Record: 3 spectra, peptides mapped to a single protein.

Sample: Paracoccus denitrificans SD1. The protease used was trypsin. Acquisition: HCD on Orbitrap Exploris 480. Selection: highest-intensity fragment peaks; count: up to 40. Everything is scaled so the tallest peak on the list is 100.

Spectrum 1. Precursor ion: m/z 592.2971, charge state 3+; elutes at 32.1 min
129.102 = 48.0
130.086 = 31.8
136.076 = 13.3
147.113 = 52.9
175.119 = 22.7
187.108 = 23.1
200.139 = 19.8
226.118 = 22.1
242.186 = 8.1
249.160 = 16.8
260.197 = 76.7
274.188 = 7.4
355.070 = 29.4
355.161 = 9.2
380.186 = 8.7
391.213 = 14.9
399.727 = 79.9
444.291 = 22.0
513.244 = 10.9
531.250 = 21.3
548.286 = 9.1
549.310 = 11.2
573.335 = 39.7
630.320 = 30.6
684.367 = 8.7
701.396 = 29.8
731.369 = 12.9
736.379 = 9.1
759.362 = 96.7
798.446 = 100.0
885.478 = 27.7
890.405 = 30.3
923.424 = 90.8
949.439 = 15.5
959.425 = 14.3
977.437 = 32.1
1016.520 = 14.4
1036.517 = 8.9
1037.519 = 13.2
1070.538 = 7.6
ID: RTGESVEMSPQEAVVR
Confidence in the match: 99%
Interpreted peaks: 175.119 is y1 | 187.108 is internal-SV | 226.118 is internal-PQ | 274.188 is y2 | 355.161 is internal-PQE | 380.186 is b7²⁺ | 391.213 is y7-NH3²⁺ | 399.727 is y7²⁺ | 444.291 is y4 | 513.244 is b5-H2O | 531.250 is b5 | 573.335 is y5 | 630.320 is b6 | 684.367 is y6-NH3 | 701.396 is y6 | 731.369 is a7 | 759.362 is b7 | 798.446 is y7 | 885.478 is y8 | 890.405 is b8 | 949.439 is a9 | 959.425 is b9-H2O | 977.437 is b9 | 1016.520 is y9

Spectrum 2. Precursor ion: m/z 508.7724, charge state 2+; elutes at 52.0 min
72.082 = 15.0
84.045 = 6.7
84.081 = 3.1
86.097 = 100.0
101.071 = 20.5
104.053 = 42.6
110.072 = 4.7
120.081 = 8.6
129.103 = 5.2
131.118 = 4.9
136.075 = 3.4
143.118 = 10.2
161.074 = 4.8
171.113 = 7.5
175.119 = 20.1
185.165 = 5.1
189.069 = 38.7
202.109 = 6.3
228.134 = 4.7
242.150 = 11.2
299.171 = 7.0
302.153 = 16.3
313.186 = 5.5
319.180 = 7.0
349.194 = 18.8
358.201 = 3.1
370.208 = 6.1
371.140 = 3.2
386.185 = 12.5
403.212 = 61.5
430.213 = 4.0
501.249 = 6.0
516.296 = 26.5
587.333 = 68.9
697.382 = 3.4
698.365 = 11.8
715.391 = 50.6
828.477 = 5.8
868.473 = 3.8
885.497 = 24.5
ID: MGLQAIPMR
Confidence in the match: 99%
Interpreted peaks: 84.045 is imm Q-NH3 | 86.097 is imm L/I | 101.071 is imm Q | 104.053 is imm M | 143.118 is internal-GL-CO | 161.074 is a2 | 171.113 is internal-GL | 175.119 is y1 | 189.069 is b2 | 242.150 is internal-LQ | 299.171 is internal-GLQ | 302.153 is b3 | 313.186 is internal-LQA | 358.201 is y6²⁺ | 370.208 is internal-GLQA | 386.185 is y3-NH3 | 403.212 is y3 | 430.213 is b4 | 501.249 is b5 | 516.296 is y4 | 587.333 is y5 | 698.365 is y6-NH3 | 715.391 is y6 | 828.477 is y7 | 868.473 is y8-NH3 | 885.497 is y8

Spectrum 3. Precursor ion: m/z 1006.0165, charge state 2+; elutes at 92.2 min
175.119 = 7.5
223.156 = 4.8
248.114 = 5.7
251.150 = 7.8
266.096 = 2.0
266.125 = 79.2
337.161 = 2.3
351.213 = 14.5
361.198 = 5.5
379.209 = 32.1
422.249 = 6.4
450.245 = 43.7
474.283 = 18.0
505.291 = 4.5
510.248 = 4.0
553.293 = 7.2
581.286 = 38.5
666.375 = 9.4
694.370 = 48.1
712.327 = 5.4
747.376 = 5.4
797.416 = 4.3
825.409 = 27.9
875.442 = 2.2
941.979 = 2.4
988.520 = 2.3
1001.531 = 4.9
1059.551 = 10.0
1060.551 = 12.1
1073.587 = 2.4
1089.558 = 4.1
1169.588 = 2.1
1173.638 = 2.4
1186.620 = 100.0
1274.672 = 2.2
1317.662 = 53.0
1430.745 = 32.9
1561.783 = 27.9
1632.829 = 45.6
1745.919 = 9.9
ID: AGHIAMLMPTLQSADLWR
Confidence in the match: 99%
Interpreted peaks: 175.119 is y1 | 223.156 is internal-HI-CO | 248.114 is b3-H2O | 251.150 is internal-HI | 266.125 is b3 | 351.213 is a4 | 361.198 is y2 | 379.209 is b4 | 422.249 is a5 | 450.245 is b5 | 474.283 is y3 | 553.293 is a6 | 581.286 is b6 | 666.375 is a7 | 694.370 is b7 | 747.376 is y6 | 797.416 is a8 | 825.409 is b8 | 875.442 is y7 | 941.979 is y16²⁺ | 988.520 is y8 | 1089.558 is y9 | 1169.588 is y10-NH3 | 1186.620 is y10 | 1317.662 is y11 | 1430.745 is y12 | 1561.783 is y13 | 1632.829 is y14 | 1745.919 is y15

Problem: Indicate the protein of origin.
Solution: Proline--tRNA ligase (proS, A1B1L0).

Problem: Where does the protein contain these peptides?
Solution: AGHIAMLMPTLQSADLWR (64-81), MGLQAIPMR (188-196), RTGESVEMSPQEAVVR (422-437).

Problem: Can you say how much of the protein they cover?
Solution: A total of 43 of 450 residues (10%).